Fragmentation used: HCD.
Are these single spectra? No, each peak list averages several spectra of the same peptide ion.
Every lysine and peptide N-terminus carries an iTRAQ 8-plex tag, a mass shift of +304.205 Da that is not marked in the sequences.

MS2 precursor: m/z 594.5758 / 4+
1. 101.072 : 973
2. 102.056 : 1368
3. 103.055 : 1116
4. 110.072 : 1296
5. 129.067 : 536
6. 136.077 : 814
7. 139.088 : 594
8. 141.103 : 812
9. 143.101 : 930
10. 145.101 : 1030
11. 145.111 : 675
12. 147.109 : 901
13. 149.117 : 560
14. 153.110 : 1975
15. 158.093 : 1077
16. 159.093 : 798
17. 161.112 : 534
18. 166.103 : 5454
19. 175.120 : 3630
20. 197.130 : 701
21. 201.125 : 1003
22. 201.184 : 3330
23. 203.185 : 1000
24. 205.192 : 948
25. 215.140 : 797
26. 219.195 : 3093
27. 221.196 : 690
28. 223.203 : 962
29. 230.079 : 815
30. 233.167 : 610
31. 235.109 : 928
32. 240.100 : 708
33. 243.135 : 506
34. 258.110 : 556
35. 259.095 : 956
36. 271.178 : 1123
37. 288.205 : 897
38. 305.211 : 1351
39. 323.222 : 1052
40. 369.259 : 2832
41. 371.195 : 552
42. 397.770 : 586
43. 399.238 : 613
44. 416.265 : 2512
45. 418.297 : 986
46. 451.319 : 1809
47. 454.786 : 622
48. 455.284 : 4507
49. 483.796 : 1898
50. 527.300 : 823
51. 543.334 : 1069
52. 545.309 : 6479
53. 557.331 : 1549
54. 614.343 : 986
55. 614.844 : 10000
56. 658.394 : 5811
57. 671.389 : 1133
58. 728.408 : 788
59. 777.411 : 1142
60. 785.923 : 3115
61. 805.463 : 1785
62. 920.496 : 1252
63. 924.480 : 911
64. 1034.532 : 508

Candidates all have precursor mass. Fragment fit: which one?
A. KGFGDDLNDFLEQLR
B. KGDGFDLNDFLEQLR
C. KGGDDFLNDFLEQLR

Choice B, KGDGFDLNDFLEQLR.

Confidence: almost certain, 99%
Peak labels:
Q immonium	101.072
E immonium	102.056
y(1)-NH3	158.093
y(1)	175.120
internal-LE-CO	215.140
internal-ND	230.079
internal-EQ-H2O	240.100
internal-LE	243.135
internal-EQ	258.110
y(2)-NH3	271.178
y(2)	288.205
intact tag	305.211
b(1)^2	369.259
internal-LEQ	371.195
b(2)^2	397.770
y(3)-NH3	399.238
y(3)	416.265
b(3)^2	455.284
b(4)^2	483.796
y(4)-H2O	527.300
y(4)	545.309
b(5)^2	557.331
b(6)^2	614.844
y(5)	658.394
b(7)^2	671.389
b(8)^2	728.408
b(9)-NH3^2	777.411
b(9)^2	785.923
y(6)	805.463
y(7)	920.496
y(8)	1034.532